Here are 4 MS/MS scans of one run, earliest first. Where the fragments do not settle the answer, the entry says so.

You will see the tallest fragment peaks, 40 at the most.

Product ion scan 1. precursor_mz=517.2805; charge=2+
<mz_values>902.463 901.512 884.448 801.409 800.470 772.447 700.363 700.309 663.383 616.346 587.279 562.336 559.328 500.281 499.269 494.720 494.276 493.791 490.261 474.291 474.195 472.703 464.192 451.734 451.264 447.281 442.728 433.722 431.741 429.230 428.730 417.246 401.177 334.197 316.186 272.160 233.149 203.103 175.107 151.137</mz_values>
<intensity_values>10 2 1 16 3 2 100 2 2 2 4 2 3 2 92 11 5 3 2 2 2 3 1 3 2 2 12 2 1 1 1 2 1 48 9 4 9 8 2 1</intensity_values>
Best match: not identified

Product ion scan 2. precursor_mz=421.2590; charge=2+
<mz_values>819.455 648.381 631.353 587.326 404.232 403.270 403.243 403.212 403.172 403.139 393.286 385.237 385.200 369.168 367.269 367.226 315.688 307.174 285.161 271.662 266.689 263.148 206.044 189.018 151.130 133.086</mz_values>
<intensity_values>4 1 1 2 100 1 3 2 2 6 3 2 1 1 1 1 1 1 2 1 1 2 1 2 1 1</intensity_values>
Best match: unknown

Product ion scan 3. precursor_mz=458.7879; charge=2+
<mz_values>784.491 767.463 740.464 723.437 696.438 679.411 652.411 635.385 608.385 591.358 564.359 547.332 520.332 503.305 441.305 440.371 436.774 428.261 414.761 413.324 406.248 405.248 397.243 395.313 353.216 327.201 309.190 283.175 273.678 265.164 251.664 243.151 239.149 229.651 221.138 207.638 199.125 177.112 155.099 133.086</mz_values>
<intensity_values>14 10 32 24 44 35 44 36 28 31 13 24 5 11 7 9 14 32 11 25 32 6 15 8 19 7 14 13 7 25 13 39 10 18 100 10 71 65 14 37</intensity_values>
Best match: unassigned

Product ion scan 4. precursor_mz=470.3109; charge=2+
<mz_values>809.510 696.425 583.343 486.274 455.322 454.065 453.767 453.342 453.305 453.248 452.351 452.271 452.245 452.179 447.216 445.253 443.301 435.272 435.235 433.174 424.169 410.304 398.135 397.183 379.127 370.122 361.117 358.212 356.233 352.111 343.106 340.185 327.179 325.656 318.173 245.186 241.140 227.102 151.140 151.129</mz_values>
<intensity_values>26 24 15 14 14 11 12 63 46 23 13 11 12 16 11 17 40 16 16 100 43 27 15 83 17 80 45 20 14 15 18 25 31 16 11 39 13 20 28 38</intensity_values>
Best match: unassigned

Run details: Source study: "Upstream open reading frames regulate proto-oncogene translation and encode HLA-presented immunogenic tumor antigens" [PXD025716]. The origin of the sample is Homo sapiens. Experimental condition: material: CD34-enriched hematopoietic progenitor cells from mobilized blood; clinical group: benign (no hematological malignancy); extract: HLA class I peptides (W6/32 immunoaffinity); method: nano-LC-MS/MS, Orbitrap Fusion Lumos, CID, positive. Proteolytic digestion was not part of the sample preparation. Frag. method: CID.